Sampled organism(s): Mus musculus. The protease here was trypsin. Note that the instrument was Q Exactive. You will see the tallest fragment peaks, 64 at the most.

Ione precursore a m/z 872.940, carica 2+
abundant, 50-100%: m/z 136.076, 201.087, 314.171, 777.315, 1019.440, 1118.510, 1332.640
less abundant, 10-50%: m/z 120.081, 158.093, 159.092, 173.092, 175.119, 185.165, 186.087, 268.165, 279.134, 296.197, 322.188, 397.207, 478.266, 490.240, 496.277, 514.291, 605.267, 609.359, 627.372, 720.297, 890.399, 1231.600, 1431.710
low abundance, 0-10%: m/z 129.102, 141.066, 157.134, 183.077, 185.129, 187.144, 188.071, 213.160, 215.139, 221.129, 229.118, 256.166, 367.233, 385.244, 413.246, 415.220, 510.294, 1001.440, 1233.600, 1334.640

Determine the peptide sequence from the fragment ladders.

The 2+ precursor at m/z 872.940 corresponds to a neutral mass of 1743.865 Da.

y series read C-terminus first; origin at water plus a proton (19.018):
y1 175.119: +156.101 = R
y3 490.240: +315.121 = a gap consistent with E + W
y4 605.267: +115.027 = D
y5 720.297: +115.030 = D
y6 777.315: +57.018 = G
y7 890.399: +113.084 = L/I
y8 1019.440: +129.041 = E
y9 1118.510: +99.070 = V
y10 1231.600: +113.090 = L/I
y11 1332.640: +101.040 = T
y12 1431.710: +99.070 = V
Delta mass, final y ion to intact peptide (MH+): 313.16 = an unassigned stretch

b ions read from the N-terminal end; the starting point is a proton (1.007):
b2 201.087: +200.080 = a gap consistent with A + E, or C + P
b3 314.171: +113.084 = L/I
b5 514.291: +200.120 = a gap consistent with L/I + S, or T + V
b6 627.372: +113.081 = L/I

So far the sequence reads [200.080]LVTLVELGDD[315.121]R, with masses in place of the unread parts. L stands for leucine or isoleucine, which have the same mass.

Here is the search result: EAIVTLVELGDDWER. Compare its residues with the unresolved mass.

The gap of 200.080 is EA, calculated 200.080.
The gap of 315.121 is WE, calculated 315.122.
The peptide's calculated mass is 1743.868 Da.

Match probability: 99%
Explained peaks:
mz,ion
157.134,int(AI-CO)
158.093,y1-NH3
159.092,imm W
173.092,a2
175.119,y1
183.077,b2-H2O
185.129,int(AI)
185.165,int(IV-CO)
187.144,int(TL-CO)
201.087,b2
213.160,int(IV)
215.139,int(TL)
229.118,int(VE)
314.171,b3
385.244,int(AIVT)
490.240,y3
496.277,b5-H2O
514.291,b5
605.267,y4
609.359,b6-H2O
627.372,b6
720.297,y5
777.315,y6
890.399,y7
1001.440,y8-H2O
1019.440,y8
1118.510,y9
1231.600,y10
1332.640,y11
1431.710,y12